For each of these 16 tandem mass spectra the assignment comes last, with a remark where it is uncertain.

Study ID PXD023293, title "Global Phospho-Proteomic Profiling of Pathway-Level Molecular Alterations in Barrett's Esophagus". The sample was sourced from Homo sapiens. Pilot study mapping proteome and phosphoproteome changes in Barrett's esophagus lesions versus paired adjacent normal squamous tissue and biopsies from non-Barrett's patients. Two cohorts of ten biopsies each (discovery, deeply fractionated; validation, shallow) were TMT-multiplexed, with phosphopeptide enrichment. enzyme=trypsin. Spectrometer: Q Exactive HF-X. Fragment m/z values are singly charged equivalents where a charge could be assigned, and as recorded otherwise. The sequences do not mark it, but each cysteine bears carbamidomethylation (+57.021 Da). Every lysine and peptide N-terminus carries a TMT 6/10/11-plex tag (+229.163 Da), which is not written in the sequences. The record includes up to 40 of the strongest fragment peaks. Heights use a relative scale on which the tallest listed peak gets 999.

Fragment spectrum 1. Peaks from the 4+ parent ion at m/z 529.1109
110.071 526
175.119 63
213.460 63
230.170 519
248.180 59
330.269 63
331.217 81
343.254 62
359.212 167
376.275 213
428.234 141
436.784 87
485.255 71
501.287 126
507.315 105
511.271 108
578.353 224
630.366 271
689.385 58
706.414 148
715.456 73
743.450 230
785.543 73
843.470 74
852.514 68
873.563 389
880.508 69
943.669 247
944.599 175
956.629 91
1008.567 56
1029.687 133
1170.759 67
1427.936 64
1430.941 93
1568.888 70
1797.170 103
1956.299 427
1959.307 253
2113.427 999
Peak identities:
230.170: tag ion
343.254: b_1
376.275: y_1
943.669: y_4
956.629: b_4
1170.759: b_6
2113.427: p
ID: LKQQTIPLKK
Reliability: 90%
Bond coverage: 4 of 9

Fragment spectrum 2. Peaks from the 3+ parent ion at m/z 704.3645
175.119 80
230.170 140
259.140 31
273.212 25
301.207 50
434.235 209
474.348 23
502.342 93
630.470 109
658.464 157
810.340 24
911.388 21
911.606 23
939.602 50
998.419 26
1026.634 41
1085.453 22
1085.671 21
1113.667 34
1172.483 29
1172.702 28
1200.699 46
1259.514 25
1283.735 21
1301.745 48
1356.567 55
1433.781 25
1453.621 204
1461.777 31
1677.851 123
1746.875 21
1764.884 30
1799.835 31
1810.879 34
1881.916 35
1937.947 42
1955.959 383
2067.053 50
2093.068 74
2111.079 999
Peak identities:
175.119: y_1
230.170: tag ion
259.140: y_2-17
273.212: a_1
301.207: b_1
434.235: y_4
630.470: a_2
658.464: b_2
810.340: y_7
911.388: y_8
911.606: a_5
939.602: b_5
998.419: y_9
1026.634: b_6
1085.453: y_10
1085.671: a_7
1113.667: b_7
1172.483: y_11
1172.702: a_8
1200.699: b_8
1259.514: y_12
1283.735: b_9-18
1301.745: b_9
1356.567: y_13
1433.781: a_10
1453.621: y_14
1461.777: b_10
1677.851: b_12
1746.875: b_13-18
1764.884: b_13
1810.879: y_15
2111.079: p
ID: AKPPSSSSTCTDSATR
Reliability: 99%
Bond coverage: 13 of 15

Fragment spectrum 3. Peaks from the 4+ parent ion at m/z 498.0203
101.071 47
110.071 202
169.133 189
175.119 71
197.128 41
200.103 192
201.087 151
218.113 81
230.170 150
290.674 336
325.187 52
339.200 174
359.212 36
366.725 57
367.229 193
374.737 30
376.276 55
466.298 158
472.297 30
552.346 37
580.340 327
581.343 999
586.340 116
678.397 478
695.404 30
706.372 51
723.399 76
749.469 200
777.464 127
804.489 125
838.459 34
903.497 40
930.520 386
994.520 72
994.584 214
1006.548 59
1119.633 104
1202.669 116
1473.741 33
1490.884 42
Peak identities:
110.071: Imm-H
230.170: tag ion
359.212: b_1
376.276: y_1
472.297: b_2
586.340: b_3
695.404: a_4
706.372: b_4-17
723.399: b_4
804.489: y_5
1006.548: y_7
1119.633: y_8
1202.669: y_9-64
ID: ELNHM[+15.9949]LSDTGNRK
Reliability: 90%
Bond coverage: 8 of 12

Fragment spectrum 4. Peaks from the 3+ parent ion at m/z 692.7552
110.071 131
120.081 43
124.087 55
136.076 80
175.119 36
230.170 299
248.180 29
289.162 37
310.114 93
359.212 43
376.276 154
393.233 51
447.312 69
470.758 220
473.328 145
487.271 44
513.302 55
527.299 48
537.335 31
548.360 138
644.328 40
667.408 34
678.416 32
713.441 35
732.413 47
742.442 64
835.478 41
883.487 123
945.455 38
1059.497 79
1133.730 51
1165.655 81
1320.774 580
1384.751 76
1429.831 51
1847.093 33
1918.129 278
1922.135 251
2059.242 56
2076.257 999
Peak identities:
230.170: tag ion
359.212: b_1
376.276: y_1
487.271: b_2
548.360: y_3
713.441: b_4
1133.730: y_6
1429.831: b_8
2076.257: p
ID: EQILTEKEVATK
Reliability: 90%
Bond coverage: 7 of 11

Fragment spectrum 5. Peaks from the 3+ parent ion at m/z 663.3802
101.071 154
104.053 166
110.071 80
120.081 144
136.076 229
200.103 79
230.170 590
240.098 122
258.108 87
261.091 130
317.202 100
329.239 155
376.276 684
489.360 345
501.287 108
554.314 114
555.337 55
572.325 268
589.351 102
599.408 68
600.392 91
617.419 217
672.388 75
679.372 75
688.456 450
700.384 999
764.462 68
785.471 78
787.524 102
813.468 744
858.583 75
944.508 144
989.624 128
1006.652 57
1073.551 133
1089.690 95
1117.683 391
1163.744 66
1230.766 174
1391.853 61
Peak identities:
101.071: Imm-Q
104.053: Imm-M
200.103: int(AQ)
230.170: tag ion
240.098: int(EQ-18)
258.108: int(EQ)
261.091: int(ME)
317.202: b_1
376.276: y_1
489.360: y_2
501.287: b_3
554.314: b_4-18
572.325: b_4
599.408: y_3-18
600.392: y_3-17
617.419: y_3
672.388: a_5
688.456: y_4
700.384: b_5
785.471: a_6
787.524: y_5
813.468: b_6
944.508: b_7
1073.551: b_8
ID: SPSAQLMEQVAQLK
Reliability: 99%
Bond coverage: 12 of 13

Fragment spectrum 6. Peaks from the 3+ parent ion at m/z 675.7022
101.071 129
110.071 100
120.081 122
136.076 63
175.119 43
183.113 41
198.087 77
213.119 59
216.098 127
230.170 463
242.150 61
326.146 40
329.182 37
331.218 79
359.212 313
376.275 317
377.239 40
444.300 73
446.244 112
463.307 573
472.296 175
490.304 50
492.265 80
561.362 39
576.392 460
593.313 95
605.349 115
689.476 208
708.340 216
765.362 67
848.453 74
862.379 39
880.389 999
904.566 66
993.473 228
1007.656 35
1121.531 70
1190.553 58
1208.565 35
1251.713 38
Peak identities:
101.071: Imm-Q
120.081: Imm-F
198.087: int(QS-18)
216.098: int(QS)
230.170: tag ion
242.150: int(LQ)
329.182: int(LQS)
376.275: y_1
446.244: b_2
463.307: y_2
576.392: y_3
593.313: b_3
689.476: y_4
708.340: b_4
765.362: b_5
862.379: b_6-18
880.389: b_6
904.566: y_6
993.473: b_7
1121.531: b_8
1190.553: b_9-18
1208.565: b_9
ID: SEFDGDLQSQLLSK
Reliability: 98%
Bond coverage: 12 of 13

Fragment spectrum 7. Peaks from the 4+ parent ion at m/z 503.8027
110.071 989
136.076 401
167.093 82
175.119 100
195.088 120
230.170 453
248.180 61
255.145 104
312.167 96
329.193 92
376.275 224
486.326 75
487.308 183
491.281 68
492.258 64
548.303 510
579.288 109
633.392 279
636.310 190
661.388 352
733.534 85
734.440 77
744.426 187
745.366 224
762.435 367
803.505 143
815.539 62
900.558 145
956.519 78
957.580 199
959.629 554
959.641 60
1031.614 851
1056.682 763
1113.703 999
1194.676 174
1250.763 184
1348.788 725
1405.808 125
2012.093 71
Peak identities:
110.071: Imm-H
167.093: int(HG-28)
195.088: int(HG)
230.170: tag ion
376.275: y_1
487.308: int(EK)
491.281: b_3
548.303: b_4
633.392: a_5
661.388: b_5
733.534: y_2
734.440: a_6
744.426: b_6-18
762.435: b_6
956.519: b_8
959.629: y_4
1056.682: y_5
1113.703: y_6
1250.763: y_7
ID: GFGGITHGPPEKK
Reliability: 99%
Bond coverage: 9 of 12

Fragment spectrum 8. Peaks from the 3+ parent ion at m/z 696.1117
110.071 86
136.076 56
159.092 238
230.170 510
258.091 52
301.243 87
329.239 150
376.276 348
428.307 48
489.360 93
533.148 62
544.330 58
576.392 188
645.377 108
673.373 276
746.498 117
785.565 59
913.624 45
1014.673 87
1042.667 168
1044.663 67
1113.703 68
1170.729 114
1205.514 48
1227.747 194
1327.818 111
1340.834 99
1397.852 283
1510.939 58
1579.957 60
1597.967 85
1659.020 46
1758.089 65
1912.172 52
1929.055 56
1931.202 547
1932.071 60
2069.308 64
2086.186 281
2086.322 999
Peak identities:
230.170: tag ion
301.243: a_1
329.239: b_1
376.276: y_1
428.307: b_2
489.360: y_2
576.392: y_3
746.498: y_5
785.565: b_3
913.624: b_4
1014.673: a_5
1042.667: b_5
1044.663: y_9
1113.703: b_6
1170.729: b_7
1227.747: b_8
1340.834: b_9
1397.852: b_10
1510.939: b_11
1579.957: b_12-18
1597.967: b_12
1659.020: y_12
1758.089: y_13
2086.322: p
ID: VVKQEAGGLGISIK
Reliability: 99%
Bond coverage: 13 of 13

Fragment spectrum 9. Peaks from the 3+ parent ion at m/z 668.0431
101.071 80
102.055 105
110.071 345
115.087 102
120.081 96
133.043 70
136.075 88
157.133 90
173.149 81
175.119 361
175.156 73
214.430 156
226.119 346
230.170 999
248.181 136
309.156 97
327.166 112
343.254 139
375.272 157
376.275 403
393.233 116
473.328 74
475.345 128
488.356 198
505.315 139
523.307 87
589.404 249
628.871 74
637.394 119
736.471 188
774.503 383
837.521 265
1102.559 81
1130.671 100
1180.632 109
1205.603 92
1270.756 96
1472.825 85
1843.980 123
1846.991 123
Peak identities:
101.071: Imm-Q
102.055: Imm-E
110.071: Imm-H
136.075: Imm-Y
230.170: tag ion
376.275: y_1
393.233: b_1
505.315: y_2
774.503: y_4
1130.671: y_7
1472.825: y_11
ID: YHAVGDQLDLREK
Reliability: 99%
Bond coverage: 6 of 12

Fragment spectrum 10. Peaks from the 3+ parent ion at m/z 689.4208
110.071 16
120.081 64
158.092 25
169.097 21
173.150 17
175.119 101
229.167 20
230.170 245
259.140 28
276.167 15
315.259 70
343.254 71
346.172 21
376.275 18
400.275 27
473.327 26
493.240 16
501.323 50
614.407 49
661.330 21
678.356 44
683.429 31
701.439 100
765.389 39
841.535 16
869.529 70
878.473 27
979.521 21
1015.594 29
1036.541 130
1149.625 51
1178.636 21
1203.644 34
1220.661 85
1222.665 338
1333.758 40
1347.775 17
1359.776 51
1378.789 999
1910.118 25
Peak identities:
230.170: tag ion
315.259: a_1
343.254: b_1
376.275: y_1
683.429: p-18^3
ID: LSDAQIYVDKVK
Reliability: 60%

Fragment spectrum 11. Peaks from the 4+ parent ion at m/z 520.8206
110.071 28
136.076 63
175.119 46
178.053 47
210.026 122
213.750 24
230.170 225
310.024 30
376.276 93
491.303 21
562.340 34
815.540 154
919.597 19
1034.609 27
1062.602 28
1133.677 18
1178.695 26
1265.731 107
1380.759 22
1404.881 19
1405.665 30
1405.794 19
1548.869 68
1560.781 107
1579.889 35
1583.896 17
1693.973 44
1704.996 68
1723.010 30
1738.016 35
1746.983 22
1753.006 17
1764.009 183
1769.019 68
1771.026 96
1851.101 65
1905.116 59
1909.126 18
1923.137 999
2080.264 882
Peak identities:
230.170: tag ion
376.276: y_1
491.303: y_2
562.340: y_3
815.540: b_3
919.597: y_4
1034.609: a_5
1062.602: b_5
1178.695: y_6
1265.731: y_7
1380.759: y_8
1704.996: b_9
1738.016: y_9
2080.264: p
ID: IKDSCVKADK
Reliability: 99%
Bond coverage: 9 of 9

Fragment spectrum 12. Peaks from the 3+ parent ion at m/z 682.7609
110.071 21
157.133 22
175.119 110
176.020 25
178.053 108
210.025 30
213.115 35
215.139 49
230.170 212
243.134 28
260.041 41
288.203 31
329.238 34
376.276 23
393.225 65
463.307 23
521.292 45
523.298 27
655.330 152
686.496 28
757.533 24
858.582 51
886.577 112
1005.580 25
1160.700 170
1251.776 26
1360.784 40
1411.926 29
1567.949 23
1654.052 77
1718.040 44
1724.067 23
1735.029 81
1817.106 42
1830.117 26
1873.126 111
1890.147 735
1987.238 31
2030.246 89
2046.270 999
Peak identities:
175.119: y_1
230.170: tag ion
329.238: b_1
393.225: y_3
686.496: b_2
757.533: b_3
858.582: a_4
886.577: b_4
1160.700: y_8
1360.784: y_10
1411.926: b_7
1654.052: b_9
1718.040: y_11
2046.270: p
ID: VKAEPAKIEAFR
Reliability: 99%
Bond coverage: 7 of 11

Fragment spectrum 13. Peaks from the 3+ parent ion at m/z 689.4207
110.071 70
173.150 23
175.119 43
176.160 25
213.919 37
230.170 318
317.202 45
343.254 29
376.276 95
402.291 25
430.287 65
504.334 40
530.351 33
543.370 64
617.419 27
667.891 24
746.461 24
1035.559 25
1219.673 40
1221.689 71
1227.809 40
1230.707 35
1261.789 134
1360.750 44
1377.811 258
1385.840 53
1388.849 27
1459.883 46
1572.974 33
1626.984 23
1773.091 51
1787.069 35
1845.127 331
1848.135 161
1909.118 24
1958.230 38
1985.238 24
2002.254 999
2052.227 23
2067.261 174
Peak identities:
230.170: tag ion
317.202: b_1
376.276: y_1
402.291: a_2
430.287: b_2
504.334: y_2
543.370: b_3
617.419: y_3
667.891: y_7-17^2
746.461: y_4
1385.840: b_9-64
1388.849: y_8-64
1459.883: y_9-64
1572.974: y_10-64
1626.984: b_11-64
ID: SLLATM[+15.9949]KTELQK
Reliability: 90%
Bond coverage: 7 of 11

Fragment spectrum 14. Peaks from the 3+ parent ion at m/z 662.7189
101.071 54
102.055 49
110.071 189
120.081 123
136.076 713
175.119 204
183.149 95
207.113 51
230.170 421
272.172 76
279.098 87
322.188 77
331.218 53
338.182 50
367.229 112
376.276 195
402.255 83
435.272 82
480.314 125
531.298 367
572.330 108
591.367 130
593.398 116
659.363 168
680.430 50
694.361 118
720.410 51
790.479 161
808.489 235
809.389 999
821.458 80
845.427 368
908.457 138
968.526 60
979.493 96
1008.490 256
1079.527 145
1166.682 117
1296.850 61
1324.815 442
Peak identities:
101.071: Imm-Q
102.055: Imm-E
110.071: Imm-H
120.081: Imm-F
230.170: tag ion
367.229: b_1
376.276: y_1
480.314: b_2
591.367: y_3
593.398: b_3
680.430: b_4
720.410: y_4
790.479: b_5-18
808.489: b_5
821.458: y_5
968.526: y_6
ID: HLLSQPLFTESQK
Reliability: 99%
Bond coverage: 10 of 12

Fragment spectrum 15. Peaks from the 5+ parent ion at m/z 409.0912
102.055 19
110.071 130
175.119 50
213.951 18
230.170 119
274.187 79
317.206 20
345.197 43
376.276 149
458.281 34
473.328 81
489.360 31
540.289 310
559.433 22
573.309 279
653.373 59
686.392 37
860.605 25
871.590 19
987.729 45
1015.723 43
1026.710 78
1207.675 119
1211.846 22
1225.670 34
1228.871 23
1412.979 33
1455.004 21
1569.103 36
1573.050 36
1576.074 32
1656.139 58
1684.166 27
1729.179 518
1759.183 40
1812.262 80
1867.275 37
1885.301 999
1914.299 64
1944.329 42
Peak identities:
230.170: tag ion
376.276: y_1
473.328: y_2
559.433: a_1
987.729: a_3
1015.723: b_3
1026.710: y_5
1211.846: b_5
1455.004: y_7
1569.103: b_6
ID: KAKPVKPK
Reliability: 90%
Bond coverage: 5 of 7

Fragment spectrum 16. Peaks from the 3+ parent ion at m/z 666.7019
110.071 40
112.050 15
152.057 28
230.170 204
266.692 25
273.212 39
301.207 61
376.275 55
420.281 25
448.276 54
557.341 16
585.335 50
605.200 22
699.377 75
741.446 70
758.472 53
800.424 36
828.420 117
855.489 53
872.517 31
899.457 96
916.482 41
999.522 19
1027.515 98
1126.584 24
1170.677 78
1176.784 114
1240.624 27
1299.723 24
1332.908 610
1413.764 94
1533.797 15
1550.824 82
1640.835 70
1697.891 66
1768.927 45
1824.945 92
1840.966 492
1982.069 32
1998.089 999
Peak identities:
110.071: Imm-H
230.170: tag ion
266.692: y_2^2
273.212: a_1
301.207: b_1
376.275: y_1
420.281: a_2
448.276: b_2
557.341: a_3
585.335: b_3
699.377: b_4
741.446: y_4-17
758.472: y_4
800.424: a_5
828.420: b_5
855.489: y_5-17
872.517: y_5
899.457: b_6
999.522: a_7
1027.515: b_7
1126.584: b_8
1170.677: y_8
1240.624: b_9
1299.723: y_9
1413.764: y_10
1533.797: y_11-17
1550.824: y_11
1697.891: y_12
1998.089: p
ID: AFHNEAQVNPERK
Reliability: 99%
Bond coverage: 11 of 12